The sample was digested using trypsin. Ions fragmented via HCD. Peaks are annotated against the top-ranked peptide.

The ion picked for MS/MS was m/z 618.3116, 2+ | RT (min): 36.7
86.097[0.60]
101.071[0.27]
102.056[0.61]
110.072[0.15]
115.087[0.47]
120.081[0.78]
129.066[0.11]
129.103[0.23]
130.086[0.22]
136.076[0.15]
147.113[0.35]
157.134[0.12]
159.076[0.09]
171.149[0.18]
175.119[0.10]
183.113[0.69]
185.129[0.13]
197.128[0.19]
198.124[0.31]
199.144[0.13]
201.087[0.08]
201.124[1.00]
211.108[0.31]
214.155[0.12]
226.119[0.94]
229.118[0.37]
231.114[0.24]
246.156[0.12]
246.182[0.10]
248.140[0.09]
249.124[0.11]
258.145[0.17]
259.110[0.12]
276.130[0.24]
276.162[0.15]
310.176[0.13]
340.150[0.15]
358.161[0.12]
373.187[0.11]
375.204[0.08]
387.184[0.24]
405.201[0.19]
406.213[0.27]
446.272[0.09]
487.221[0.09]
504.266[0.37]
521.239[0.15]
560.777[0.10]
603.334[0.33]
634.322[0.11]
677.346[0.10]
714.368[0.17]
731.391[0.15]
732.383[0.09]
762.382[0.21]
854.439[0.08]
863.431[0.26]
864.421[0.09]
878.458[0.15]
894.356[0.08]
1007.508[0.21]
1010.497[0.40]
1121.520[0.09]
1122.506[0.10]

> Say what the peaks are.
a2 at 201.124, imm(F) at 120.081, a1 at 102.056, b2 at 229.118, y4 at 504.266, y1 at 147.113, y5 at 603.334, b2-H2O at 211.108, imm(Q) at 101.071, y3-H2O at 387.184, y1-H2O at 129.103, y1-NH3 at 130.086, y8 at 1007.508, y3 at 405.201, VV-CO internal at 171.149, y6-NH3 at 714.368, y2-H2O at 258.145, b3-H2O at 340.150, y6 at 731.391, y7 at 878.458, VV internal at 199.144, b3 at 358.161, b4-H2O at 487.221, FQV internal at 375.204

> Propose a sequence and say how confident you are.
1. EVEFQVVEEK: 0.99

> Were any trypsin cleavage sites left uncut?
No missed sites.

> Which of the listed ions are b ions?
b2 and b3.